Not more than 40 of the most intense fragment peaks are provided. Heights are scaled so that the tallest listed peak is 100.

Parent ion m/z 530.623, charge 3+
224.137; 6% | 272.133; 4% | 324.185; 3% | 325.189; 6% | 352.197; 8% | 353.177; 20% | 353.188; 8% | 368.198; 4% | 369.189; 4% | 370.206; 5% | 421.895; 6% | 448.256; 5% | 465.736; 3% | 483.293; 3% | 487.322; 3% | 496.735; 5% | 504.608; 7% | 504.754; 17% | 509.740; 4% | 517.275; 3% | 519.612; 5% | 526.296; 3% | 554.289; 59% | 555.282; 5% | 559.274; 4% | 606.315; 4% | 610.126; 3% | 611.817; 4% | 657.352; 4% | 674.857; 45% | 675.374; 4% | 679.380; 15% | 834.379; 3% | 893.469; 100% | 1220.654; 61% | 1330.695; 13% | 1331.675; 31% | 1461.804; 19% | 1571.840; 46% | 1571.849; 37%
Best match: QLQIVDPDRHVNR
How sure: very strong
Backbone bonds with an ion: 6 of 12; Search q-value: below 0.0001; From protein: UvrABC system protein C (uvrC, A5FM03); Protein positions: 361-373; Taxon: Flavobacterium johnsoniae; Precursor neutral mass: 1588.847 Da
Marked peaks:
224.137; 6% <b_2-H2O> | 272.133; 4% <y_2-NH3> | 324.185; 3% <none> | 325.189; 6% <none> | 352.197; 8% <b_3-H2O> | 353.177; 20% <b_3-NH3> | 353.188; 8% <none> | 368.198; 4% <none> | 369.189; 4% <internal PDR> | 370.206; 5% <b_3> | 421.895; 6% <none> | 448.256; 5% <none> | 465.736; 3% <none> | 483.293; 3% <b_4> | 487.322; 3% <none> | 496.735; 5% <none> | 504.608; 7% <none> | 504.754; 17% <y_8²⁺> | 509.740; 4% <none> | 517.275; 3% <none> | 519.612; 5% <none> | 526.296; 3% <none> | 554.289; 59% <y_9²⁺> | 555.282; 5% <none> | 559.274; 4% <none> | 606.315; 4% <none> | 610.126; 3% <none> | 611.817; 4% <none> | 657.352; 4% <none> | 674.857; 45% <y_11²⁺> | 675.374; 4% <none> | 679.380; 15% <b_6-H2O> | 834.379; 3% <none> | 893.469; 100% <y_7> | 1220.654; 61% <y_10> | 1330.695; 13% <y_11-H2O> | 1331.675; 31% <y_11-NH3> | 1461.804; 19% <y_12> | 1571.840; 46% <none> | 1571.849; 37% <none>

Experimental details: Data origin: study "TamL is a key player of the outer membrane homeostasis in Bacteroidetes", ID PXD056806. Biological source: Flavobacterium johnsoniae. Sample conditions: medium: CYE medium. The proteins were cleaved with trypsin. Spectra from timsTOF Pro.